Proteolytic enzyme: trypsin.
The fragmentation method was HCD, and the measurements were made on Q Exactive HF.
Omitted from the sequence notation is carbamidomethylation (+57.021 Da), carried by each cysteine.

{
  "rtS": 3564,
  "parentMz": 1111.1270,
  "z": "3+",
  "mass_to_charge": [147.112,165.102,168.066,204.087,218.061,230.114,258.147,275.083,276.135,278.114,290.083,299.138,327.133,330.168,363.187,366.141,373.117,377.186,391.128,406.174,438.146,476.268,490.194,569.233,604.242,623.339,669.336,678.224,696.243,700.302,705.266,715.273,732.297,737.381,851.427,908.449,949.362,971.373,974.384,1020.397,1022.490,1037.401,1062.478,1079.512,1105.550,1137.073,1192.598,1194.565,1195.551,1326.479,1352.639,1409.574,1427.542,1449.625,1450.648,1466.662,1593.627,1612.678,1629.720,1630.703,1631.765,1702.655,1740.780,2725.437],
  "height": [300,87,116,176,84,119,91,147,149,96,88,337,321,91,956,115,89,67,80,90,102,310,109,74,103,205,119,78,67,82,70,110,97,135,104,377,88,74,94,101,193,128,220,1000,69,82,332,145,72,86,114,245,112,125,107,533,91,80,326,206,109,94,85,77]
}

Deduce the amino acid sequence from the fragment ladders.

The precursor has m/z 1111.1270 and charge 3+, which gives a neutral mass of 3330.359 Da.

Beginning at water plus a proton (19.018), read the y ions from the C-terminus:
y1 147.112: +128.094 = K
y3 363.187: +216.075 = tentatively D + T, or E + S, order unknown
y4 476.268: +113.081 = L/I
y5 623.339: +147.071 = F
y6 737.381: +114.042 = N
y7 851.427: +114.046 = N
y8 908.449: +57.022 = G
y9 1022.490: +114.041 = N
y10 1079.512: +57.022 = G
y11 1192.598: +113.086 = L/I
y12 1352.639: +160.041 = C(+57.02)
y? 1466.662: +114.023 = a gap consistent with N, or G + G
y? 1629.720: +163.058 = Y
From the final y ion to the whole peptide (MH+): 1701.65 = a gap of unknown composition

Starting from a proton (1.007), the b series reads from the N-terminus:
b2 327.133: +326.126 = a gap consistent with Y + Y
b3 490.194: +163.061 = Y
b4 604.242: +114.048 = N
b? 732.297: +128.055 = tentatively Q, or A + G, order unknown
b? 1037.401: +305.104 = a gap of unknown composition
b? 1326.479: +289.078 = tentatively C(+57.02) + E, order unknown
b? 1427.542: +101.063 = T
b? 1702.655: +275.113 = tentatively F + Q, or K + M(+15.99), or M(+15.99) + Q, order unknown

Sequence with mass gaps: [gap 326.126]YN[gap 128.055][gap 305.104][gap 289.078]T[gap 275.113]Y[gap 114.023]CLGNGNNFL[gap 216.075]K. Any L could be I.

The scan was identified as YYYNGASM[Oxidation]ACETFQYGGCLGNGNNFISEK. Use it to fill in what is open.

Gap 326.126 -> YY (326.127)
Gap 128.055 -> GA (128.059)
Gap 305.104 -> SM[Oxidation]A (305.105)
Gap 289.078 -> C[Carbamidomethyl]E (289.073)
Gap 275.113 -> FQ (275.127)
Gap 114.023 -> GG (114.043)
Gap 216.075 -> SE (216.075)
Calculated mass 3330.369 Da; observed 3330.359 Da.

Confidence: confident, 99%
Peak assignments: 147.112 y1, 218.061 int(GC), 258.147 y2-H2O, 275.083 int(GGC), 276.135 int(FQ), 278.114 int(YN), 290.083 int(CE), 299.138 a2, 327.133 b2, 330.168 int(ISE), 363.187 y3, 373.117 int(CET-H2O), 391.128 int(CET), 406.174 int(YNGA), 438.146 int(YGGC), 476.268 y4, 490.194 b3, 604.242 b4, 623.339 y5, 715.273 b6-NH3, 732.297 b6, 737.381 y6, 851.427 y7, 908.449 y8, 1022.490 y9, 1037.401 b9, 1062.478 y10-NH3, 1079.512 y10, 1192.598 y11, 1326.479 b11, 1352.639 y12, 1427.542 b12, 1449.625 y14-NH3, 1466.662 y14, 1629.720 y15, 1702.655 b14, 1740.780 y16-NH3